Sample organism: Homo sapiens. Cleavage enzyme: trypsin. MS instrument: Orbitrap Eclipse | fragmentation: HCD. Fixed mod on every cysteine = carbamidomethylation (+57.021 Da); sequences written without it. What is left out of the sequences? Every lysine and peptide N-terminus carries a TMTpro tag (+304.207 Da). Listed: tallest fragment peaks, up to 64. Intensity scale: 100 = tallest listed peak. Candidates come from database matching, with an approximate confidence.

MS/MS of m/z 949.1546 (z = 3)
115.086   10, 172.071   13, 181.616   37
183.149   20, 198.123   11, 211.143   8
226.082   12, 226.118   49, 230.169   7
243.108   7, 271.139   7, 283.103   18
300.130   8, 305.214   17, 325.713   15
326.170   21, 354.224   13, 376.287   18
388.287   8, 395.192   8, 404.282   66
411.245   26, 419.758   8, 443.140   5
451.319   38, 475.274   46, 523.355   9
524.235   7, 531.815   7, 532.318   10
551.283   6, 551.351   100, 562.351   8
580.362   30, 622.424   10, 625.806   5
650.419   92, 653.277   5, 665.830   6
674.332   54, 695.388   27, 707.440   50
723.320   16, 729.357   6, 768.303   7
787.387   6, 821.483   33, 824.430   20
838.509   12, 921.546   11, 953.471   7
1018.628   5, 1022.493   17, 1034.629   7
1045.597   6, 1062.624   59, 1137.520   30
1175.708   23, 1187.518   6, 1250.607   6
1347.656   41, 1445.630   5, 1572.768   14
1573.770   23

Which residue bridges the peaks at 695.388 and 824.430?
Gap 129.042: glutamate (E), residue mass 129.043.

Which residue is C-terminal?
Lysine, symbol K.

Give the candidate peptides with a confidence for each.
VFVGNQLIPQPLDS(ph)EEDEK
Probability correct: 0.99

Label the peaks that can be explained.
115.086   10 [unassigned], 172.071   13 [GN internal], 181.616   37 [unassigned]
183.149   20 [IP-CO internal], 198.123   11 [PQ-CO internal], 211.143   8 [IP internal]
226.082   12 [unassigned], 226.118   49 [PQ internal], 230.169   7 [unassigned]
243.108   7 [NQ internal], 271.139   7 [VGN internal], 283.103   18 [unassigned]
300.130   8 [GNQ internal], 305.214   17 [tag ion], 325.713   15 [unassigned]
326.170   21 [PLD internal], 354.224   13 [unassigned], 376.287   18 [a1]
388.287   8 [unassigned], 395.192   8 [unassigned], 404.282   66 [b1]
411.245   26 [unassigned], 419.758   8 [unassigned], 443.140   5 [unassigned]
451.319   38 [y1], 475.274   46 [unassigned], 523.355   9 [a2]
524.235   7 [unassigned], 531.815   7 [unassigned], 532.318   10 [unassigned]
551.283   6 [PQPLD internal], 551.351   100 [b2], 562.351   8 [y2-H2O]
580.362   30 [y2], 622.424   10 [a3], 625.806   5 [y8-H3PO4(2+)]
650.419   92 [b3], 653.277   5 [unassigned], 665.830   6 [unassigned]
674.332   54 [y9-H3PO4(2+)], 695.388   27 [y3], 707.440   50 [b4]
723.320   16 [y9(2+)], 729.357   6 [unassigned], 768.303   7 [unassigned]
787.387   6 [unassigned], 821.483   33 [b5], 824.430   20 [y4]
838.509   12 [unassigned], 921.546   11 [unassigned], 953.471   7 [y5]
1018.628   5 [unassigned], 1022.493   17 [y6-H3PO4], 1034.629   7 [a7]
1045.597   6 [b7-NH3], 1062.624   59 [b7], 1137.520   30 [y7-H3PO4]
1175.708   23 [b8], 1187.518   6 [unassigned], 1250.607   6 [y8-H3PO4]
1347.656   41 [y9-H3PO4], 1445.630   5 [y9], 1572.768   14 [y11-H3PO4]
1573.770   23 [y11-H3PO4 isotope]

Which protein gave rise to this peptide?
Protein-L-isoaspartate O-methyltransferase domain-containing protein 1 (PCMTD1, Q96MG8), residues 289 to 307.

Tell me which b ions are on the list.
b1, b2, b3, b4, b5, b7 and b8.